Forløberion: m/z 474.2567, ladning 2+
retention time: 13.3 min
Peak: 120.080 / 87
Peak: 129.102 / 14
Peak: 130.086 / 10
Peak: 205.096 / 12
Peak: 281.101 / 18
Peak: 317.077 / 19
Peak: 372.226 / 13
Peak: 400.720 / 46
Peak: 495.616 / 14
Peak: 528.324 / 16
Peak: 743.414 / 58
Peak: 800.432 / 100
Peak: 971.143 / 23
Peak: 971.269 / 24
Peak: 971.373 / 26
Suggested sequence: FGSQRPGAK, probability 0.99
Chemical formula: C41H66N14O12 | Theoretical neutral mass: 946.4985 Da | Precursor mass error: +0.4 ppm | Intensity explained: 74% | Organism: Spironucleus salmonicida | Measured neutral mass: 946.499 Da | Order not fixed by the main ion series: S3-Q4, P6-K9
Peak labels: y8 (800.432); immonium F (120.080); y7 (743.414); y8++ (400.720); y5 (528.324); y1-H2O (129.102); y4 (372.226); b2 (205.096); y1-NH3 (130.086)

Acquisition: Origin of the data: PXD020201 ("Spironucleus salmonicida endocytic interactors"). The sample analysed here came from Spironucleus salmonicida. Experimental condition: extract: native anti-HA co-immunoprecipitation eluate. Protease: trypsin. Measured on Orbitrap Fusion Lumos.